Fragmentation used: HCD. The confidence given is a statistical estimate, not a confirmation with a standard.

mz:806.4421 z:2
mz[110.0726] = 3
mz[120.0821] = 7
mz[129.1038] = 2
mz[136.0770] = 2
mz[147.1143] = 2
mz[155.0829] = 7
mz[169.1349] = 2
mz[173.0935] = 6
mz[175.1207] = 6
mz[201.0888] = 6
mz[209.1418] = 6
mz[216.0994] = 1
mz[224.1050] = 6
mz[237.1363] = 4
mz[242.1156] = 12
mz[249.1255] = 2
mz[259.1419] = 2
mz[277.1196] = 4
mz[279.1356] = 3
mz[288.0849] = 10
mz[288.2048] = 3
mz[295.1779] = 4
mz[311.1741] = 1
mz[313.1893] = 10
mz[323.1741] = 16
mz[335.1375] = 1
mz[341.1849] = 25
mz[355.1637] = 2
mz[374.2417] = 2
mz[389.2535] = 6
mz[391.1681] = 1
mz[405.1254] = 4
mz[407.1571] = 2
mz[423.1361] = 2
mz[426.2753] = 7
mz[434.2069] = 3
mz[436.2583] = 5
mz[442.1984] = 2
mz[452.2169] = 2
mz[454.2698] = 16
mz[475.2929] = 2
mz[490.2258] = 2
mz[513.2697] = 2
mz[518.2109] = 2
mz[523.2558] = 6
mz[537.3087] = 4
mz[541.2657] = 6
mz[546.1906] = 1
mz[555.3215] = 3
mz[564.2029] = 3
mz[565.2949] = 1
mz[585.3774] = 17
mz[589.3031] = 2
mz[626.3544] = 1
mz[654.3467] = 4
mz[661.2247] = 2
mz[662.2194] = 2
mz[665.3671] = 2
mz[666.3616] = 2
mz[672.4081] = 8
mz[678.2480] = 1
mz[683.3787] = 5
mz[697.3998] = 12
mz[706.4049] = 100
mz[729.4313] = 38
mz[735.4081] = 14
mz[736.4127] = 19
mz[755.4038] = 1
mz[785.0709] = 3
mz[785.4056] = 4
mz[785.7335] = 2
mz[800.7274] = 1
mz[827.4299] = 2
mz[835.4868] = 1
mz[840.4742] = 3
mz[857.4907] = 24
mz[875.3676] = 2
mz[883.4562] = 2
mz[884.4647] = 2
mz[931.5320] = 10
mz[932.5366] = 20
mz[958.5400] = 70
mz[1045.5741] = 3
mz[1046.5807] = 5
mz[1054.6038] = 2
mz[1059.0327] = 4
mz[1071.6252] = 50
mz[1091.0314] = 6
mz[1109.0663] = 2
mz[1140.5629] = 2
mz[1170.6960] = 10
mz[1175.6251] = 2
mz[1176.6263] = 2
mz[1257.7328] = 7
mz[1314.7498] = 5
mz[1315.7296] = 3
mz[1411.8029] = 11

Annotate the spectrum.
m/z 155.0829: int PG
m/z 173.0935: a2
m/z 175.1207: y1
m/z 201.0888: b2
m/z 224.1050: int PGS-H2O
m/z 242.1156: int PGS
m/z 288.2048: y2
m/z 341.1849: int PGSV
m/z 355.1637: b4
m/z 389.2535: y3
m/z 442.1984: b5
m/z 454.2698: int PGSVI
m/z 513.2697: a6
m/z 523.2558: b6-H2O
m/z 541.2657: b6
m/z 555.3215: int PGSVIT
m/z 585.3774: y5
m/z 626.3544: a7
m/z 654.3467: b7
m/z 672.4081: y6
m/z 697.3998: y14-H2O 2+
m/z 706.4049: y14 2+
m/z 729.4313: y7
m/z 755.4038: b8
m/z 857.4907: y8
m/z 883.4562: b9
m/z 884.4647: b9 M+1
m/z 958.5400: y9
m/z 1054.6038: y10-NH3
m/z 1071.6252: y10
m/z 1170.6960: y11
m/z 1257.7328: y12
m/z 1314.7498: y13
m/z 1411.8029: y14

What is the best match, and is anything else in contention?
AEPGSVITQGSPVTLR, almost certain, 99%

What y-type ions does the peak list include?
y1, y2, y3, y5, y6, y7, y8, y9, y10, y11, y12, y13 and y14.

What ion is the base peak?
That's y14 2+ at m/z 706.4049, in other words the last 14 residues (PGSVITQGSPVTLR), charge 2+.

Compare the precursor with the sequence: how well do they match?
The expected m/z is 806.4387, making the error +4.3 ppm.

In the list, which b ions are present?
b2, b4, b5, b6, b7, b8 and b9.